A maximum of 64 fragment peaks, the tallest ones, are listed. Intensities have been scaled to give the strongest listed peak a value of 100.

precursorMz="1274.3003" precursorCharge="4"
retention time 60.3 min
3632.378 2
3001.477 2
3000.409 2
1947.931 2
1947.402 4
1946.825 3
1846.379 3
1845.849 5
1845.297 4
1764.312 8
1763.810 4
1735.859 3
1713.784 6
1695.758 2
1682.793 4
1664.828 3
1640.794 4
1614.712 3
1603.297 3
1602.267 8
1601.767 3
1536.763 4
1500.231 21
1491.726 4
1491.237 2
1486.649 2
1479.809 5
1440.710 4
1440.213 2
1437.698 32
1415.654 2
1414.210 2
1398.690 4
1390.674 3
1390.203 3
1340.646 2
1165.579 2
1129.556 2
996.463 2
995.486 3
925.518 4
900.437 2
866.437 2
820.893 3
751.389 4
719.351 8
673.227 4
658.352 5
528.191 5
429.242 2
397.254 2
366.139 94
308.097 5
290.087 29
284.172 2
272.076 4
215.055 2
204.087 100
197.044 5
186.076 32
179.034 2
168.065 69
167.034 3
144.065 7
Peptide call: GDTHTQILEGLQFNLTQTSEADIHK with an N-glycan of about 2296 Da, composition not settled, taking the precursor as the M+2 isotope peak
Chance of being right: 90%
Measured neutral mass: 5093.172 Da
Fragment matches:
3632.378 2 = unknown
3001.477 2 = unknown
3000.409 2 = unknown
1947.931 2 = unknown
1947.402 4 = unknown
1946.825 3 = unknown
1846.379 3 = unknown
1845.849 5 = unknown
1845.297 4 = unknown
1764.312 8 = Y4^2 M+1
1763.810 4 = Y4^2
1735.859 3 = unknown
1713.784 6 = unknown
1695.758 2 = unknown
1682.793 4 = Y3^2
1664.828 3 = unknown
1640.794 4 = unknown
1614.712 3 = unknown
1603.297 3 = unknown
1602.267 8 = Y2^2 M+1
1601.767 3 = Y2^2
1536.763 4 = b(14)-H2O
1500.231 21 = Y1^2
1491.726 4 = unknown
1491.237 2 = unknown
1486.649 2 = unknown
1479.809 5 = unknown
1440.710 4 = b(13)
1440.213 2 = unknown
1437.698 32 = unknown
1415.654 2 = unknown
1414.210 2 = unknown
1398.690 4 = Y0^2
1390.674 3 = unknown
1390.203 3 = unknown
1340.646 2 = unknown
1165.579 2 = b(11)
1129.556 2 = y(10)
996.463 2 = unknown
995.486 3 = b(9)
925.518 4 = unknown
900.437 2 = y(8)
866.437 2 = b(8)
820.893 3 = unknown
751.389 4 = unknown
719.351 8 = unknown
673.227 4 = unknown
658.352 5 = unknown
528.191 5 = Hex2HexNAc oxonium
429.242 2 = unknown
397.254 2 = y(3)
366.139 94 = HexHexNAc oxonium
308.097 5 = unknown
290.087 29 = unknown
284.172 2 = y(2)
272.076 4 = unknown
215.055 2 = unknown
204.087 100 = HexNAc oxonium
197.044 5 = unknown
186.076 32 = HexNAc-H2O oxonium
179.034 2 = unknown
168.065 69 = HexNAc-2H2O oxonium
167.034 3 = unknown
144.065 7 = HexNAc fragment oxonium

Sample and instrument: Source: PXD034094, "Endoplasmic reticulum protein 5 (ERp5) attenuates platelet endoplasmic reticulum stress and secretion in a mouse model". Origin (species): Mus musculus. Sample details: genotype: wild type; material: platelet releasate; treatment: thrombin 0.5 U/ml; time: 5 min; sex: male. Proteolytic enzyme: trypsin. Instrument: Q Exactive HF, HCD.